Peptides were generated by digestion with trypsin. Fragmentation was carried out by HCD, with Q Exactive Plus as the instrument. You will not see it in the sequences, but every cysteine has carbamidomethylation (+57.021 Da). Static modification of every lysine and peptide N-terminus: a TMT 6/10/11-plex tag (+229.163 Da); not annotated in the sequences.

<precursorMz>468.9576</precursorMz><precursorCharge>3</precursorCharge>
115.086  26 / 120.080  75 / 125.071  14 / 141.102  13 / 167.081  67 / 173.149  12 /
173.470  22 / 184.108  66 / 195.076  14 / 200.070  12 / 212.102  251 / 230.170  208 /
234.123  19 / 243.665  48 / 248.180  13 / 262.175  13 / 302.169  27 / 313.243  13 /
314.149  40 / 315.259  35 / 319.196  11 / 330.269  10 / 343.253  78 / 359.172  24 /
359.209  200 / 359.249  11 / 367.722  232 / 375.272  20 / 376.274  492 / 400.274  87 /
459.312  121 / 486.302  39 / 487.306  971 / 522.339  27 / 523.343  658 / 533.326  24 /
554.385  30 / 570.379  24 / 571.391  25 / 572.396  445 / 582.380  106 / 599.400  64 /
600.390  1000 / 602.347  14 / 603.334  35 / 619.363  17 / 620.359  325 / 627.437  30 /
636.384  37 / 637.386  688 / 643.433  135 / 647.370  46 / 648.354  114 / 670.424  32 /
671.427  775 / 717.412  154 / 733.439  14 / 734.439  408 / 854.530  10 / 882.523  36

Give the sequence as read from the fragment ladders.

The precursor ion (m/z 468.9576, charge 3+) has a neutral mass of 1403.851 Da.

y ladder, read from the C-terminal end, beginning with water plus a proton (19.018):
y1 376.274: +357.256 = K(+229.16)
y2 523.343: +147.069 = F
y3 637.386: +114.043 = N
y4 734.439: +97.053 = P
From the end of the y ladder to the whole peptide (MH+): 670.42 = a gap, left open

Stepping through the b ions from the N-terminus, beginning from a proton (1.007):
b1 343.253: +342.246 = L/I with the terminal +229.16
b2 400.274: +57.021 = G
b3 487.306: +87.032 = S
b4 600.390: +113.084 = L/I
b5 671.427: +71.037 = A
b7 882.523: +211.096 = a mass that would fit N + P
What remains between the final b ion and the whole peptide (MH+, less water)? 504.32 = a mass that would fit F + K(+229.16)

LGSIAPNFK is the matched peptide, and its calculated mass is 1403.854 Da. Telling L from I takes more than these masses.

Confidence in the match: confident
Peak identities: 120.08 F immonium, 184.11 int. PN-CO, 212.10 int. PN, 230.17 tag ion, 262.18 y(2)++, 315.26 a(1), 319.20 y(3)++, 343.25 b(1), 359.17 int. PNF, 359.21 y(4)-NH3++, 359.25 y(1)-NH3, 367.72 y(4)++, 376.27 y(1), 400.27 b(2), 459.31 a(3), 487.31 b(3), 523.34 y(2), 572.40 a(4), 582.38 b(4)-H2O, 600.39 b(4), 620.36 y(3)-NH3, 637.39 y(3), 643.43 a(5), 671.43 b(5), 717.41 y(4)-NH3, 734.44 y(4), 854.53 a(7), 882.52 b(7)